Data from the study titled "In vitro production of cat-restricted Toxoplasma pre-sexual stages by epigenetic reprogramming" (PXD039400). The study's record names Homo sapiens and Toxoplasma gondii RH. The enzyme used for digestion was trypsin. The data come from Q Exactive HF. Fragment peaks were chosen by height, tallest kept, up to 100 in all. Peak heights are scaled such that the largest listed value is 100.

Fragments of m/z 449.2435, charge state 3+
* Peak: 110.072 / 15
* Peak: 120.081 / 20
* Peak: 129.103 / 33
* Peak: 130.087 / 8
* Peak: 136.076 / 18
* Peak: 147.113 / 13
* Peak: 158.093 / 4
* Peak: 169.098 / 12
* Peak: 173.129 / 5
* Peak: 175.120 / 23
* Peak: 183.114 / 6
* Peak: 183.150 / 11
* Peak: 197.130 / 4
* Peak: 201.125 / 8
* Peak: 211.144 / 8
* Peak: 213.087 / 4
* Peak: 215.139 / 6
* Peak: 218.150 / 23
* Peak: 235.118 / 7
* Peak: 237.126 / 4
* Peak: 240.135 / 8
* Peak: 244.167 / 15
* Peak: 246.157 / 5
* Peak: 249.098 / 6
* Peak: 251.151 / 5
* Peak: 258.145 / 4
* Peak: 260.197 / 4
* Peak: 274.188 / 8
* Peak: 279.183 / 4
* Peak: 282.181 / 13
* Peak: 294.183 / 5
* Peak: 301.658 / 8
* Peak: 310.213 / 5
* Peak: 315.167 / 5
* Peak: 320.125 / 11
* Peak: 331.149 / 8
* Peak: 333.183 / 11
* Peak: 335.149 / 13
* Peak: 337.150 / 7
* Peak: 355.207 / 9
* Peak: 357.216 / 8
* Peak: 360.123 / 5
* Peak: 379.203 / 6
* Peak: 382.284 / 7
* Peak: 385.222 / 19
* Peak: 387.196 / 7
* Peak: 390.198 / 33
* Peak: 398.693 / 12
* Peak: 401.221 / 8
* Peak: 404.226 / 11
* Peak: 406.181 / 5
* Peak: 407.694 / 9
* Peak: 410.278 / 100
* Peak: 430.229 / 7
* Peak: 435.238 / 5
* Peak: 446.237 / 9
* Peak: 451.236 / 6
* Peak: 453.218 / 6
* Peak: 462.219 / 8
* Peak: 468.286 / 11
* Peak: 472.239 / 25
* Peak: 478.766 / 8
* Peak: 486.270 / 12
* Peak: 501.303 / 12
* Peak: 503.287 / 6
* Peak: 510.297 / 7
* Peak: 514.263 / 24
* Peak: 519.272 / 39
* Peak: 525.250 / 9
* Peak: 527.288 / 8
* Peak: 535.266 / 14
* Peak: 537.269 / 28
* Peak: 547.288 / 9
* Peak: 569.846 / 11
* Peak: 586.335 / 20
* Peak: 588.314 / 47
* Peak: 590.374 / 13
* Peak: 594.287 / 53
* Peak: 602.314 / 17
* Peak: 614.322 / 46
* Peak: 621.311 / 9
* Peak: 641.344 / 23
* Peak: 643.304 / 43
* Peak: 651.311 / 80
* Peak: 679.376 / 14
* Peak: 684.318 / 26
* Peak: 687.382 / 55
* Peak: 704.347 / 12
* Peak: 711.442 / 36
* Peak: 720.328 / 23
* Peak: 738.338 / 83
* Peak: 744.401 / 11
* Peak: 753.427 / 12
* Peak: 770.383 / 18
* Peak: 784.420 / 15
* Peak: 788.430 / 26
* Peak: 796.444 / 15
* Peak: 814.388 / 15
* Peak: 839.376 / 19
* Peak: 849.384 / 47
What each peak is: 410.278 b4, 738.338 y8, 651.311 y7, 594.287 y6, 390.198 y4, 129.103 y1-H2O, 537.269 y5, 218.150 y2, 720.328 y8-H2O, 120.081 imm(F), 282.181 internal-PAI, 147.113 y1, 590.374 b6-H2O, 320.125 internal-FGD, 201.125 y2-NH3, 130.087 y1-NH3, 478.766 b10(2+), 382.284 a4, 315.167 y3-H2O, 279.183 b3-H2O, 197.130 b4-NH3(2+)
Peptide call: KPAIPTSGGFGDAK
How sure: 99%
PTMs: none; Chemical formula: C60H96N16O19; Monoisotopic mass: 1344.7038 Da; Explained intensity: 34%; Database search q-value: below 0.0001; Protein match: Uncharacterized protein (TGRH88_008030, A0A7J6KD13); Taxon: Toxoplasma gondii